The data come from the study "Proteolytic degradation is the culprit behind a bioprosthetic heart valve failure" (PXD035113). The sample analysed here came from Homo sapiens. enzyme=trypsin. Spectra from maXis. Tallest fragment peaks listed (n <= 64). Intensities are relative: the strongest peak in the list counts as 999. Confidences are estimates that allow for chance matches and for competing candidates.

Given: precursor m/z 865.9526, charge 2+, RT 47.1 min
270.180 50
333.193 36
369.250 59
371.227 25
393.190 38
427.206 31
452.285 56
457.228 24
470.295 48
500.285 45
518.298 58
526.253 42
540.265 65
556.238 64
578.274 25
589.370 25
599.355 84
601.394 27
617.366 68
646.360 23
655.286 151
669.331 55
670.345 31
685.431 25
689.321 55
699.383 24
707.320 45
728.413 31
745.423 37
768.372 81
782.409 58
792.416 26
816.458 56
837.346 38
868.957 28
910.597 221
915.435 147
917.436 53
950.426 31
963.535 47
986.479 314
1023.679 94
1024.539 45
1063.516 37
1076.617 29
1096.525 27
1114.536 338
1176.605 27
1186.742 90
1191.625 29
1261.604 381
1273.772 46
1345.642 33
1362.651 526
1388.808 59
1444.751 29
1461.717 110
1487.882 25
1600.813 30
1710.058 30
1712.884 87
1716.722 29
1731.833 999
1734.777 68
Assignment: LGVVTFQAFIDFMSR - very strong, 99%
Modified residues: none | Elemental formula: C81H123N19O21S | Calculated mass: 1729.8862 Da | Explained intensity: 50% | Cleavages seen: 10 of 14 | From protein: Alpha-actinin-1 (ACTN1, P12814) | Residues: 804-818 | Organism: Homo sapiens | Stretches of unproven order: L1-V3, M13-R15
Labelled peaks:
ion	m/z
b3	270.18
b4	369.25
y3	393.19
b5-H2O	452.29
b5	470.30
y4	540.27
a6	589.37
b6-H2O	599.36
b6	617.37
y5	655.29
b7	745.42
y6	768.37
b8	816.46
y7	915.44
b9	963.54
y8	986.48
b10	1076.62
y9-H2O	1096.53
y9	1114.54
b11	1191.63
y10	1261.60
y11-NH3	1345.64
y11	1362.65
y12	1461.72
Likely co-fragmented peptide: EIVDSYLPVILDIIK (2+, m/z 865.51): b4 457.23, y5 601.39, b6 707.32, y8 910.60, y9 1023.68, y10 1186.74, y11 1273.77, y12 1388.81